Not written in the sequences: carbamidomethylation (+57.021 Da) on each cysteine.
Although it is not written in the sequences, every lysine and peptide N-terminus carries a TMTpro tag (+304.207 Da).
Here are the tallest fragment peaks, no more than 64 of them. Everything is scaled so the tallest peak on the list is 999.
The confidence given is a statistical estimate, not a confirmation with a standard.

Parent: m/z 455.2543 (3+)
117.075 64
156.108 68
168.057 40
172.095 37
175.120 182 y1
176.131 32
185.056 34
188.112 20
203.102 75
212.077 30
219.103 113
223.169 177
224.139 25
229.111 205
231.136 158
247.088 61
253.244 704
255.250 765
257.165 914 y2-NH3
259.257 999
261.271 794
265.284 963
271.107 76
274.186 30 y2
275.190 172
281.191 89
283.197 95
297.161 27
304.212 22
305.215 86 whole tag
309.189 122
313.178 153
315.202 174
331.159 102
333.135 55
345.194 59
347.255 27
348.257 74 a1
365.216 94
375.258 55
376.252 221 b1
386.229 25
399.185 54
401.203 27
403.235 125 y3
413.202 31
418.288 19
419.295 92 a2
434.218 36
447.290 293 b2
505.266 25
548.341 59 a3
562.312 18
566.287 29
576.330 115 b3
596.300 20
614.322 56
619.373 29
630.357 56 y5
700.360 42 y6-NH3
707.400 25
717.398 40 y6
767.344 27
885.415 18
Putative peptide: AAEASNLEVR
Confidence: confident, 99%
Calculated monoisotopic mass: 1362.7428 Da; Precursor error: -1.3 ppm; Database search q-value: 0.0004; Taxon: Cricetulus griseus; Measured neutral mass: 1362.741 Da; Residues whose order the peaks leave open: N6-L7

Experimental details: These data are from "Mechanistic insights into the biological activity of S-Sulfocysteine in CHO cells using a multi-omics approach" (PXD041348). Species sampled: Cricetulus griseus. Conditions of this sample: run type: fraction series; strain: CHO-K1 GS; material: cells; extract: tryptic peptides, high pH reversed-phase fraction; fraction: fraction 1. Proteins were proteolysed with trypsin. Tandem mass spectra were obtained on timsTOF Pro.